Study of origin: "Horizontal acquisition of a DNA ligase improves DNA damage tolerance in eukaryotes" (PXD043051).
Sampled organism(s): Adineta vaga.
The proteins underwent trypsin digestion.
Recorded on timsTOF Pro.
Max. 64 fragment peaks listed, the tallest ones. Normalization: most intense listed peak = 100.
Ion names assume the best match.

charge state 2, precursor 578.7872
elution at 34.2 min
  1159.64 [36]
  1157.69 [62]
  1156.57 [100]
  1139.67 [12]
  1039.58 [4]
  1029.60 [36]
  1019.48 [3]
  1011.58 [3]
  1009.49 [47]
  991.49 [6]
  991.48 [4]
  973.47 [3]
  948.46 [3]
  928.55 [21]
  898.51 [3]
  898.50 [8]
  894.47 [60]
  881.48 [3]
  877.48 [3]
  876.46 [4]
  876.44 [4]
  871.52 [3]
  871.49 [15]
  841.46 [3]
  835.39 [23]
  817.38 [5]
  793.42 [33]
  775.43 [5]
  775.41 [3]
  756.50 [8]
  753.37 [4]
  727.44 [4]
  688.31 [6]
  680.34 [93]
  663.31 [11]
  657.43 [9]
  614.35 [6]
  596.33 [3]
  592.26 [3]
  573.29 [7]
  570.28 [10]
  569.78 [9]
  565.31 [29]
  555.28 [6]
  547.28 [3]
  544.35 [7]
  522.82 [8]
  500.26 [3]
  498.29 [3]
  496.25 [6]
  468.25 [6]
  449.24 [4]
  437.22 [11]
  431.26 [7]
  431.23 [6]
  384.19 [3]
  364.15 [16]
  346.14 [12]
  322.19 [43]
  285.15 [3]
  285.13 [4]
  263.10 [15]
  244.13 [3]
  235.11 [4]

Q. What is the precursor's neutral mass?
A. The neutral mass is 1155.560 Da, from (m/z − 1.00728) × 2.

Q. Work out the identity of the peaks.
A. 322.19 (y2 +FR) | 437.22 (y3 +D) | 565.31 (y4 +K) | 680.34 (y5 +D) | 793.42 (y6 +I) | 894.47 (y7 +T) | 1009.49 (y8 +D) | 263.10 (b2 +FD) | 364.15 (b3 +T) | 592.26 (b5 +ID) | 835.39 (b7 +KD) | 663.31 (y5-NH3) | 775.41 (y6-H2O) | 876.46 (y7-H2O) | 991.49 (y8-H2O) | 496.25 (y8-H2O++) | 346.14 (b3-H2O) | 817.38 (b7-H2O) | 235.11 (a2) | 569.78 (p-H2O++) | 1156.57 (p) | 244.13 (internal DK) | 570.28 (p-H2O++ isotope)

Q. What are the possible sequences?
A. FDTIDKDFR
Conf.: 99%
Another precursor seems to contribute: KTGDVLLNGLK (2+), giving 431.26 (y4) | 544.35 (y5) | 614.35 (b6) | 657.43 (y6) | 727.44 (b7) | 756.50 (y7) | 898.50 (b9) | 928.55 (y9) | 1011.58 (b10) | 1029.60 (y10)